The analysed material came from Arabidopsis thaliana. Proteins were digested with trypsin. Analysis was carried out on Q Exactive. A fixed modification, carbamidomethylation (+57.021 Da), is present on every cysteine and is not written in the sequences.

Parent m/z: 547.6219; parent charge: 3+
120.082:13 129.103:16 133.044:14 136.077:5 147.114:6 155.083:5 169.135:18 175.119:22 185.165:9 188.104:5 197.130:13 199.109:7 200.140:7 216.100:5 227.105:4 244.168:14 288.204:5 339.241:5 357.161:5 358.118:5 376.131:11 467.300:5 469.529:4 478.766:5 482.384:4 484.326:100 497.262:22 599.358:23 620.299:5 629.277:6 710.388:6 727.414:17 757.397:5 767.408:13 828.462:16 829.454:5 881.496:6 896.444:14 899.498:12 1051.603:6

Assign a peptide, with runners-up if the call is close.
NTCPVGIATQDPVLR
P(correct): 0.99
Competing matches: none

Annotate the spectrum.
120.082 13 unknown
129.103 16 unknown
133.044 14 immonium C(cam)
136.077 5 unknown
147.114 6 unknown
155.083 5 unknown
169.135 18 int(PV-CO)
175.119 22 y1+
185.165 9 unknown
188.104 5 a2+
197.130 13 int(PV)
199.109 7 unknown
200.140 7 unknown
216.100 5 b2+
227.105 4 unknown
244.168 14 unknown
288.204 5 y2+
339.241 5 unknown
357.161 5 int(CPV)
358.118 5 b3-H2O+
376.131 11 b3+
467.300 5 y4-NH3+
469.529 4 unknown
478.766 5 unknown
482.384 4 unknown
484.326 100 y4+
497.262 22 unknown
599.358 23 y5+
620.299 5 unknown
629.277 6 b6+
710.388 6 y6-NH3+
727.414 17 y6+
757.397 5 unknown
767.408 13 unknown
828.462 16 y7+
829.454 5 unknown
881.496 6 y8-H2O+
896.444 14 b9-H2O+
899.498 12 y8+
1051.603 6 y10-H2O+

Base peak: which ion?
The peak at m/z 484.326 is the ion y4+, which here means the last 4 residues (PVLR), charge 1+.